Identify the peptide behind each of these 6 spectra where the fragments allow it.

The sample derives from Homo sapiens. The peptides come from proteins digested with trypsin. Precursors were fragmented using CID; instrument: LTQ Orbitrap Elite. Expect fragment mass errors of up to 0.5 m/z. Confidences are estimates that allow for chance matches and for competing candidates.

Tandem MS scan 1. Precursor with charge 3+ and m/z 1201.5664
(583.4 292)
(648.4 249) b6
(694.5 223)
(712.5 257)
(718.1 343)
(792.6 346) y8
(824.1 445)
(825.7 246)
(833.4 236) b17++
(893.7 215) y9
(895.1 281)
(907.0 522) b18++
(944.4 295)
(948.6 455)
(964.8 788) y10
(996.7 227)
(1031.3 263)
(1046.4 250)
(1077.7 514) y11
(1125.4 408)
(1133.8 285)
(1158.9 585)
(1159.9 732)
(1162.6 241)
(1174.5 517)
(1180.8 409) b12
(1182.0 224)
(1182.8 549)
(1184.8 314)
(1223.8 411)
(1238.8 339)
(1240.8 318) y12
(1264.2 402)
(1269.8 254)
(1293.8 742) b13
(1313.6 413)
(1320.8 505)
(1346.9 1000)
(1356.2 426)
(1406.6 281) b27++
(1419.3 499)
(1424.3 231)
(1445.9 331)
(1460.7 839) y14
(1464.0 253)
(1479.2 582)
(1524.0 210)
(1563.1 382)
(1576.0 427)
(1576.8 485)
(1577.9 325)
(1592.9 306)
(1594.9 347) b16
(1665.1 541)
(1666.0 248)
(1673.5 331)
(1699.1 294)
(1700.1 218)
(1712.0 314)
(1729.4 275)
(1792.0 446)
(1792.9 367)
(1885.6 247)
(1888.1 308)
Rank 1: TN(+0.98)VANFPGHSGPITSIAFSENGYYLATAADDSSVK
Confidence: 40%
Alternative assignments: TNVAN(+0.98)FPGHSGPITSIAFSENGYYLATAADDSSVK (40%); other (20%)
The site of the modification is ambiguous.
Precursor neutral mass: 3601.677 Da

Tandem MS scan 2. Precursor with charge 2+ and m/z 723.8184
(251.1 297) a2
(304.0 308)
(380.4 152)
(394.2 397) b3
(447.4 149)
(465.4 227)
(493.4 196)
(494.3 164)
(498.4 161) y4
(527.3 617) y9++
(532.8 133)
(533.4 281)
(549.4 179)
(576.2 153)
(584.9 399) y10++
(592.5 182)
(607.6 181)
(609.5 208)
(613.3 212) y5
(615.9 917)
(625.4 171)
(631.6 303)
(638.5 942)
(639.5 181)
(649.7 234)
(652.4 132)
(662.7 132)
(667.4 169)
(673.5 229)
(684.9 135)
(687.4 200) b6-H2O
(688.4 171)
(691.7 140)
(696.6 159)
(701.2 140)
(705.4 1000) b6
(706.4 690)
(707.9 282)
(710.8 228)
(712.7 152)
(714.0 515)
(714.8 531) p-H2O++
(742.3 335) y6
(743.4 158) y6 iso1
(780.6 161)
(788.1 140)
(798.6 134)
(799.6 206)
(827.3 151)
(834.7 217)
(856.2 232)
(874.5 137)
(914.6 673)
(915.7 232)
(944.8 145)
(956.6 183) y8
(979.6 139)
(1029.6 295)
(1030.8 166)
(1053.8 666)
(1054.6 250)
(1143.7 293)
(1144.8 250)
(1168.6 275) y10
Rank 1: DYDPTIEDSYTK
Confidence: 99%
PTMs: none; Formula: C63H91N13O26; Explained intensity: 27%; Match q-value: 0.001; Precursor neutral mass: 1445.622 Da; Cleavage: one end was not made by the enzyme

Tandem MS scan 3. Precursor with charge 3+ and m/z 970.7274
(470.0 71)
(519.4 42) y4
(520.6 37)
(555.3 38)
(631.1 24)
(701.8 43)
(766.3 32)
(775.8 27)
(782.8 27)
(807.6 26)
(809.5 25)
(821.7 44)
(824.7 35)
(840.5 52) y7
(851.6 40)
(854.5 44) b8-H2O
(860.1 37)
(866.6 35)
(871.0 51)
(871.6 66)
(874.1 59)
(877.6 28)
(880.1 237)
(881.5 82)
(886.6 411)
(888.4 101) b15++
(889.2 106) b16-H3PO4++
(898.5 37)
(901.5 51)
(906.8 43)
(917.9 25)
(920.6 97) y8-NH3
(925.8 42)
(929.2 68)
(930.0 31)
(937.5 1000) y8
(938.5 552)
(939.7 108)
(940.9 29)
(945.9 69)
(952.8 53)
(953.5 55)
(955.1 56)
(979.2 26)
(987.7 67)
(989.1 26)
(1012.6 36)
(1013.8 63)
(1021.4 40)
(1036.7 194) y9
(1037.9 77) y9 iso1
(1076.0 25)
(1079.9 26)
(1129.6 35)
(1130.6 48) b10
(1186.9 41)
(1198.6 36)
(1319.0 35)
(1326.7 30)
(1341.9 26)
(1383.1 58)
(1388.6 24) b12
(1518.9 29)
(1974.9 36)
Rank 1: RSS(+79.97)TSGDTEEEEEEEVVPFSSDEQK
Confidence: 20%
Alternative assignments: RSSTS(+79.97)GDTEEEEEEEVVPFSSDEQK (20%); RS(+79.97)STSGDTEEEEEEEVVPFSSDEQK (20%); RSST(+79.97)SGDTEEEEEEEVVPFSSDEQK (10%); other (30%)
The site of the modification is ambiguous.
Precursor neutral mass: 2909.160 Da

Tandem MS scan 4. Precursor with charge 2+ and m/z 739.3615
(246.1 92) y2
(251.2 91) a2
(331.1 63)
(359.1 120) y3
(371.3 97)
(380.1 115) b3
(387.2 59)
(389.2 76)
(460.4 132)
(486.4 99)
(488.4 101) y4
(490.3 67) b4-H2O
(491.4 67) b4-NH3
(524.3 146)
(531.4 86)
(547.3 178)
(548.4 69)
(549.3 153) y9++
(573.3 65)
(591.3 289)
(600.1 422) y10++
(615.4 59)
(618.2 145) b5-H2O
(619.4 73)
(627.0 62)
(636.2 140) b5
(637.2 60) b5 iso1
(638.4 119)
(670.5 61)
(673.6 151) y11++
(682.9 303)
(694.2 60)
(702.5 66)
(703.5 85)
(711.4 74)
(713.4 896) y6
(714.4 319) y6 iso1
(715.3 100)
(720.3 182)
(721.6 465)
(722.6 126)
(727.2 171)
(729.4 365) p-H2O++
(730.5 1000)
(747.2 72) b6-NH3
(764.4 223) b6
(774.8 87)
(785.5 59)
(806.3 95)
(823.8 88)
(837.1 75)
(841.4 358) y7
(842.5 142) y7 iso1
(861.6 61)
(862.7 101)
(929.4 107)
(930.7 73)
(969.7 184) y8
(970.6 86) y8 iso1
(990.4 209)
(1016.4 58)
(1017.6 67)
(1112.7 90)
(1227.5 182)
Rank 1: MFTQQQPQELAR isolated at M+1
Confidence: 75%
Alternative assignments: MFTQQQPQ(+0.98)ELAR (10%); other (15%)
A deamidated peptide is hard to tell from a heavier isotope of the unmodified one.
Protein match: BTB/POZ domain-containing protein KCTD12 (KCTD12, Q96CX2); Location: 63-74; Precursor neutral mass: 1476.708 Da (M+1 peak)

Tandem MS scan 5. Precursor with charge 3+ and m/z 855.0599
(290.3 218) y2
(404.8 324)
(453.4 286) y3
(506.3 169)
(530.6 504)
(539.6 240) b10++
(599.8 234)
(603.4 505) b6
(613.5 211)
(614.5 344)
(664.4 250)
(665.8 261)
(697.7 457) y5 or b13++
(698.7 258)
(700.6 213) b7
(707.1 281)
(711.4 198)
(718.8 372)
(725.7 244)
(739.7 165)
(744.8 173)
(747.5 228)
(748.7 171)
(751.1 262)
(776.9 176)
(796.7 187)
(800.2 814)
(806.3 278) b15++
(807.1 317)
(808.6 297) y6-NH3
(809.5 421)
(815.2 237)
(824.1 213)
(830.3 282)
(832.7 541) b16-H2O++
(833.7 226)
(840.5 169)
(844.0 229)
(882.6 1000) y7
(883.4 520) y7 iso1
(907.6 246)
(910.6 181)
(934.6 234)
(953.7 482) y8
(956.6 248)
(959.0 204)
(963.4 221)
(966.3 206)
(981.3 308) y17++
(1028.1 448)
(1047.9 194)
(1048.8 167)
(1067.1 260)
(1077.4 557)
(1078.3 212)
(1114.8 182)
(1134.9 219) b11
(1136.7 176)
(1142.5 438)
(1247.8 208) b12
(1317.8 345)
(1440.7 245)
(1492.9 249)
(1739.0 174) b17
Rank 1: VM(+15.99)IGGEPYTLGLFDTAGQEDYDR
Confidence: 99%
PTMs: oxidation on M2; Formula: C112H167N27O40S; Explained intensity: 31%; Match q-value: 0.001; Protein match: Cell division control protein 42 homolog (CDC42, P60953); Location: 44-66; Precursor neutral mass: 2562.158 Da; Cleavage: one end was not made by the enzyme

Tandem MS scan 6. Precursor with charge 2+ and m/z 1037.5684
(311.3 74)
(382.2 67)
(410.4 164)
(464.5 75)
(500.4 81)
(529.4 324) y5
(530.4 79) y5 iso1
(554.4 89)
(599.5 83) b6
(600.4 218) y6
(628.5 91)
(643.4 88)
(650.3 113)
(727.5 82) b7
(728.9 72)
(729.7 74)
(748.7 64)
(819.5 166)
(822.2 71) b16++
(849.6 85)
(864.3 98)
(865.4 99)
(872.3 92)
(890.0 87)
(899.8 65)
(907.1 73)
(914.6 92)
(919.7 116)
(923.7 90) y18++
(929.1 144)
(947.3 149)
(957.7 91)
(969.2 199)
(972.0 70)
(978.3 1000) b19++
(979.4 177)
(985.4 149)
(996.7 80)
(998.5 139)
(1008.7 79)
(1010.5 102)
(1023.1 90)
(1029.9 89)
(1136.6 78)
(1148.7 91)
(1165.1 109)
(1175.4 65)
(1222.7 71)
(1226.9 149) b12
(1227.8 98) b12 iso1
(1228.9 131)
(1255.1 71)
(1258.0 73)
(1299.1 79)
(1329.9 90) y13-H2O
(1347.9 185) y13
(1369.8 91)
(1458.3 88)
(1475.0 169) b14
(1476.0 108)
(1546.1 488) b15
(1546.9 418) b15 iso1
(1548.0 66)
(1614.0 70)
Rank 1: VETGVLKPGM(+15.99)VVTFAPVNVT
Confidence: 75%
Alternative assignments: VETGVLKP(+15.99)GMVVTFAPVNVT (15%)
The site of the modification is ambiguous.
Precursor neutral mass: 2073.122 Da